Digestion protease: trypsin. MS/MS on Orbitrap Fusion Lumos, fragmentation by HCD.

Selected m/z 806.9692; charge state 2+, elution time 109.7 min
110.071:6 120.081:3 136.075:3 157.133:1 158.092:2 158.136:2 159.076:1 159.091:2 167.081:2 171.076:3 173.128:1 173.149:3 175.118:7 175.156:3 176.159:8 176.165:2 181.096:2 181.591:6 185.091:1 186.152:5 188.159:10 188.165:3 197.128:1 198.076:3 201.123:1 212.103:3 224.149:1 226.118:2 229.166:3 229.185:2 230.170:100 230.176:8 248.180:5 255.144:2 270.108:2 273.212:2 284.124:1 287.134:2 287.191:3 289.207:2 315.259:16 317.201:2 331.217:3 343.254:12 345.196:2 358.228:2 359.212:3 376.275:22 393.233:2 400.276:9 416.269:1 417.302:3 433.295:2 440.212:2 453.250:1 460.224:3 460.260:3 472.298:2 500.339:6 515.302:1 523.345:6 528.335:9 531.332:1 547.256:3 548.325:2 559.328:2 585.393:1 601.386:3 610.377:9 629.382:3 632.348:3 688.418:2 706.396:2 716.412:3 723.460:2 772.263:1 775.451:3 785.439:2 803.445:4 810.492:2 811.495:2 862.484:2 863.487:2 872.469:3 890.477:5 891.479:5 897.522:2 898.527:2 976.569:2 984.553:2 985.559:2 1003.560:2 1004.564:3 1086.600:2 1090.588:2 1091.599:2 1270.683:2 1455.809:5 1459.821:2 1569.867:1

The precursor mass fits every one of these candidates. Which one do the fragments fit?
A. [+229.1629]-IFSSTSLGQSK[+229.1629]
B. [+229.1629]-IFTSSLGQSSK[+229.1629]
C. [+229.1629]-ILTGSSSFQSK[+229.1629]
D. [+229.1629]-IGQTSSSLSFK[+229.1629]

(D)

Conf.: 99%
Peaks accounted for:
230.170 → cleaved tag
376.275 → y1
315.259 → a1
343.254 → b1
528.335 → b3
610.377 → y3
400.276 → b2
523.345 → y2
500.339 → a3
891.479 → b7 M+1
890.477 → b7
803.445 → b6
775.451 → a6
716.412 → b5
601.386 → a4
872.469 → b7-H2O
1004.564 → b8 M+1
629.382 → b4
120.081 → immonium F
1003.560 → b8
688.418 → a5
1091.599 → b9 M+1
723.460 → y4
1270.683 → y10
810.492 → y5
985.559 → b8-H2O
287.134 → int(GQT)
785.439 → b6-H2O
1090.588 → b9
863.487 → a7 M+1
862.484 → a7
984.553 → y7
897.522 → y6